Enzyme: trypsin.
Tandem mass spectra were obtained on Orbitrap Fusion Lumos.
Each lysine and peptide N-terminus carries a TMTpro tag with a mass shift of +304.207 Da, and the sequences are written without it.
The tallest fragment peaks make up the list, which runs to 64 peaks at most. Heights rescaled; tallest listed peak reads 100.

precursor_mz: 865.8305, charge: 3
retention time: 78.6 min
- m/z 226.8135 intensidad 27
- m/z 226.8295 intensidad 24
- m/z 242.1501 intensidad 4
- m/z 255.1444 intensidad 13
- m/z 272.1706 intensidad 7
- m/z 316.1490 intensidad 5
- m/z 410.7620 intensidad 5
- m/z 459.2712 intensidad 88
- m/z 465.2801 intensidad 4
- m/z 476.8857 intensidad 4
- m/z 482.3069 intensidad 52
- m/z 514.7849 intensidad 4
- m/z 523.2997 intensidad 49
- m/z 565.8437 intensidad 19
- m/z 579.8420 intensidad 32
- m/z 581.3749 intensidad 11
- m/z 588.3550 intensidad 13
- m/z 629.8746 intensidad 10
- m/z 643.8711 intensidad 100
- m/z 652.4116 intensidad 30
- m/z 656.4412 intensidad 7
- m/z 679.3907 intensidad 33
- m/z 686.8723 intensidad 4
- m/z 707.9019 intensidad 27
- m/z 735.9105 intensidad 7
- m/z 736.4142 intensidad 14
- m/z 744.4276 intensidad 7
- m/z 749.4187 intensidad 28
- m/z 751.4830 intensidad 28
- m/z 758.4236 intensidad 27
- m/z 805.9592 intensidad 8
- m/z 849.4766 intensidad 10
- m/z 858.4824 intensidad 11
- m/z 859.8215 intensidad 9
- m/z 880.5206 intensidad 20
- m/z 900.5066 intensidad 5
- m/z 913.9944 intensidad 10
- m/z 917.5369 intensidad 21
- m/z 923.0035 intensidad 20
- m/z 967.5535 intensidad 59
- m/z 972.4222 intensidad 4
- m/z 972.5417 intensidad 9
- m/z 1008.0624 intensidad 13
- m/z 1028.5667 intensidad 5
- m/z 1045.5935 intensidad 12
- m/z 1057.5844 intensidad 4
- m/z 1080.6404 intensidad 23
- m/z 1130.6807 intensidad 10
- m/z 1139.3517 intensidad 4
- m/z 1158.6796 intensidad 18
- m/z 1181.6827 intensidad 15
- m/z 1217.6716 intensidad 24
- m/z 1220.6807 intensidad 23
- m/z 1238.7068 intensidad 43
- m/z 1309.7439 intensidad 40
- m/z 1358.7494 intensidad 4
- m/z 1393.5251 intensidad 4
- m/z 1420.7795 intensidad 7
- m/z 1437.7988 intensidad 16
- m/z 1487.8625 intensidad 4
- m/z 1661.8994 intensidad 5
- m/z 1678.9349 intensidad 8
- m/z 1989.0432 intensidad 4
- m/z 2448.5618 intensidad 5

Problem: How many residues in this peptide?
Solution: Number of residues: 21.

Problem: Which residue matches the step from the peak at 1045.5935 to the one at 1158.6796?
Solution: Gap: 113.0861 | Match: leucine or isoleucine (L/I) | Residue mass: 113.0841

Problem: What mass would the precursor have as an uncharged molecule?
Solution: 2594.470 Da, obtained as 3 × (m/z − 1.00728).

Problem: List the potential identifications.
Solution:
1. RVIEDQLQAGTLSEVAVPLPR (99%)

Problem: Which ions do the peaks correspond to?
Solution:
643.8711 b8++
459.2712 b5++
967.5535 y9+
482.3069 y4+
523.2997 b6++
1238.7068 y12+
1309.7439 y13+
679.3907 b9++
579.8420 b7++
652.4116 y6+
749.4187 b11-H2O++
751.4830 y7+
707.9019 b10++
758.4236 b11++
1080.6404 y10+
917.5369 b5+
923.0035 b14++
880.5206 y8+
1158.6796 b7+
1437.7988 y14+
1181.6827 y11+
1008.0624 b16++
255.1444 y2-NH3+
1045.5935 b6+
858.4824 b13++
581.3749 y5+
913.9944 b14-H2O++
849.4766 b13-H2O++
1130.6807 a7+
859.8215 precursor-H2O+++
972.5417 b15++
805.9592 b12-H2O++
1678.9349 y16+
656.4412 b3-NH3+
272.1706 y2+
1420.7795 y14-NH3+
900.5066 b5-NH3+
316.1490 internal SEV
1028.5667 b6-NH3+
514.7849 b6-NH3++
242.1501 internal QL
465.2801 y4-NH3+
1057.5844 b17++